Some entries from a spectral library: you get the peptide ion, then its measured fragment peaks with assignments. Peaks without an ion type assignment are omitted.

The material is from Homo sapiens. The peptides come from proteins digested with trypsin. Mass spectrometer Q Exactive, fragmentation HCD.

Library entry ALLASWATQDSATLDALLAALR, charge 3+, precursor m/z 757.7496
157.133,27 [a2] 175.119,78 [y1] 185.128,90 [b2] 187.143,19 [internal-TL-CO] 201.124,21 [internal-LD-CO] 215.140,18 [internal-TL]
227.175,19 [internal-LL] 229.118,15 [internal-LD] 230.113,17 [internal-TQ] 244.091,15 [internal-QD] 288.201,14 [y2] 298.212,32 [b3]
359.240,16 [y3] 385.244,12 [internal-LLAS] 430.274,89 [y4] 543.361,71 [y5] 656.443,26 [y6] 727.482,50 [y7]
842.512,100 [y8] 955.594,29 [y9] 1056.644,24 [y10]
Reliability: secure, 99%